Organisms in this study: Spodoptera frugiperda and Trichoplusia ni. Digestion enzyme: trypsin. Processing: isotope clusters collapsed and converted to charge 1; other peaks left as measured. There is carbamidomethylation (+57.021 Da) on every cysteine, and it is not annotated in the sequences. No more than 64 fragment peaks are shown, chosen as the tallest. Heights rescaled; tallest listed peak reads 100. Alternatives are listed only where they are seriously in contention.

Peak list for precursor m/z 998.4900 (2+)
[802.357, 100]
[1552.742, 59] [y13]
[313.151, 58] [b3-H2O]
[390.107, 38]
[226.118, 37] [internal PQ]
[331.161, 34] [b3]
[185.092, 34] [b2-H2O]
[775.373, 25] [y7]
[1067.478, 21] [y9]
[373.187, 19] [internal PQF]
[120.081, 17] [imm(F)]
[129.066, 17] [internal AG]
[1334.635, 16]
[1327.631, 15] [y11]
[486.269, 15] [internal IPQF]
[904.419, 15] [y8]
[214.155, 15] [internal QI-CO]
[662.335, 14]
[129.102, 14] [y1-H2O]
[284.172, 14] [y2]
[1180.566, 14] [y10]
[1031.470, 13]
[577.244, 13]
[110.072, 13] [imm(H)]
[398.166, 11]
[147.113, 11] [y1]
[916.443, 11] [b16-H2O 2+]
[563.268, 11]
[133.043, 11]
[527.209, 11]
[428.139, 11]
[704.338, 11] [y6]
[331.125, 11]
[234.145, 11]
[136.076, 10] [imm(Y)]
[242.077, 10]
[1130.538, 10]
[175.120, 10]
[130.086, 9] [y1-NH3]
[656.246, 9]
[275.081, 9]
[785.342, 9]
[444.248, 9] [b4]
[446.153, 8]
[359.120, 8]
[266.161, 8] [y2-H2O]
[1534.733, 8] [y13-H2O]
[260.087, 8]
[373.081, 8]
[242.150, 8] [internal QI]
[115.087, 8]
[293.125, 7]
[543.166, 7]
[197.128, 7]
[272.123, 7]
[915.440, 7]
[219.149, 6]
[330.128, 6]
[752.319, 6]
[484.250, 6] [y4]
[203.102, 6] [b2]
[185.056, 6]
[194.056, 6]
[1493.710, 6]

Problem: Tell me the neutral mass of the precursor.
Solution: 1994.965 Da, from (m/z − 1.00728) × 2.

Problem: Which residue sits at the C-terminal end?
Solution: Lysine, i.e. K.

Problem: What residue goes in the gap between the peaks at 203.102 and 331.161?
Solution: The match is glutamine (Q): gap 128.059, residue mass 128.059.

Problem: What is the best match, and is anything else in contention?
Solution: TTQIPQFLYEAGYAEHK
Certainty: 0.99

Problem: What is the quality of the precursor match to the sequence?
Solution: Calculated m/z 998.4942 implies an error of -4.2 ppm.